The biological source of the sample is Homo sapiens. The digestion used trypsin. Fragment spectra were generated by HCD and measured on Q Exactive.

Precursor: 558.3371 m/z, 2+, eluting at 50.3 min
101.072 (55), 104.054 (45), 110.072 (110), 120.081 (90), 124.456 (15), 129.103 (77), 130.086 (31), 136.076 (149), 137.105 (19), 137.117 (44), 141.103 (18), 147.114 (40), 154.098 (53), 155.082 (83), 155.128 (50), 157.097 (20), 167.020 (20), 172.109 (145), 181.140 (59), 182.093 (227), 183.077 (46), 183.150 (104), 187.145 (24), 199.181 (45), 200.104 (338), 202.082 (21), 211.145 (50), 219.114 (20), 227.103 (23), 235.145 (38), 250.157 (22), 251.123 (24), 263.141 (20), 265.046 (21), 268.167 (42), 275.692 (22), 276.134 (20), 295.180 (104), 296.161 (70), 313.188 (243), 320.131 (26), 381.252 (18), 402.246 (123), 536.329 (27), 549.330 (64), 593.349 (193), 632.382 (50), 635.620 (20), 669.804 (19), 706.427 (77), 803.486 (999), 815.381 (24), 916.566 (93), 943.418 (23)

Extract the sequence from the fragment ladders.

The neutral mass of the precursor (m/z 558.3371, 2+) is 1114.660 Da.

Reading from the C-terminal end, the y series starts at water plus a proton (19.018):
y1 181.140: +162.122 = R(+6.02)
y2 295.180: +114.040 = N
y4 536.329: +241.149 = a gap that fits L/I + Q (order open)
y5 593.349: +57.020 = G
y6 706.427: +113.078 = L/I
y7 803.486: +97.059 = P
y8 916.566: +113.080 = L/I
Last y ion to MH+: 199.10 = a gap that fits A + Q (order open)

b series, N-terminal end first, starting from the mass of a proton (1.007):
b2 200.104: +199.097 = a gap that fits A + Q (order open)
b3 313.188: +113.084 = L/I

What the steps support is <gap 199.097>LPLG<gap 241.149>NR(+6.02); they leave the rest open. L stands for leucine or isoleucine, which have the same mass.

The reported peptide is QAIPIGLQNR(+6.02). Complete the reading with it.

- QA: calculated 199.096, observed 199.097
- LQ: calculated 241.143, observed 241.149
Calculated mass 1114.655 Da; observed 1114.660 Da.

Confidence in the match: high, 99%
Peak assignments: a1 = 101.072; a2 = 172.109; y1 = 181.140; b2-H2O = 182.093; b2-NH3 = 183.077; internal-IP-CO = 183.150; b2 = 200.104; internal-IP = 211.145; internal-PIG = 268.167; y2 = 295.180; b3-NH3 = 296.161; b3 = 313.188; internal-IPIG = 381.252; y7(2+) = 402.246; y4 = 536.329; precursor-H2O(2+) = 549.330; y5 = 593.349; y6 = 706.427; y7 = 803.486; y8 = 916.566